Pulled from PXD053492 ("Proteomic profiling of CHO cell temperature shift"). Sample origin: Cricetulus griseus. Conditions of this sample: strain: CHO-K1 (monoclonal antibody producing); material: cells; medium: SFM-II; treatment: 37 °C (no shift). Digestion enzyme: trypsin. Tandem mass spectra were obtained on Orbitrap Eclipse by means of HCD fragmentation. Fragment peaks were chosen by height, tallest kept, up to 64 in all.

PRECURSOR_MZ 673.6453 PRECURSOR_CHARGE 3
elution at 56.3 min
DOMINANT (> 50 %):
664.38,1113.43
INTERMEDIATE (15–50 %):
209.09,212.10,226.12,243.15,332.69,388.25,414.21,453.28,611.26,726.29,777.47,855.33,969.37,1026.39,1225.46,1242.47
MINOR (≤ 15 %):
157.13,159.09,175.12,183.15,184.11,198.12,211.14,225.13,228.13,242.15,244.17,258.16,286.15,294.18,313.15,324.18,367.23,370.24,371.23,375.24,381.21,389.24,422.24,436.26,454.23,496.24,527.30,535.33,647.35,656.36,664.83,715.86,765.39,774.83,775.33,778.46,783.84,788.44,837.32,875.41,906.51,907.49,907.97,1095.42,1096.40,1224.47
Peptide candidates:
1. NKPLPNIESGNEDDDSFK - 0.99
Chemical formula: C85H131N23O34; Theoretical neutral mass: 2017.9229 Da; Error: -4.4 ppm; Matched intensity: 68%; Cleavages seen: 13 of 17; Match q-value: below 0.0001; Measured neutral mass: 2017.914 Da; Residues whose order the peaks leave open: N1-K2, P3-L4, P5-N6, F17-K18
Identified fragments: 664.38 b6+ | 1113.43 y10+ | 1026.39 y9+ | 1242.47 y11+ | 212.10 internal PN | 726.29 y6+ | 453.28 b4+ | 855.33 y7+ | 226.12 b2-NH3+ | 611.26 y5+ | 777.47 b7+ | 243.15 b2+ | 332.69 b6++ | 1225.46 y11-NH3+ | 969.37 y8+ | 454.23 internal PNIE | 496.24 y4+ | 381.21 y3+ | 783.84 y14++ | 647.35 b6-NH3+ | 436.26 b4-NH3+ | 1096.40 y10-NH3+ | 1224.47 y11-H2O+ | 184.11 internal PN-CO | 183.15 internal PL-CO | 422.24 internal PLPN | 389.24 b7++ | 775.33 y14-NH3++ | 906.51 b8+ | 294.18 y2+ | 1095.42 y10-H2O+ | 211.14 internal PL | 837.32 y7-H2O+ | 228.13 internal NI | 774.83 y14-H2O++ | 225.13 b2-H2O+ | 324.18 b6-NH3++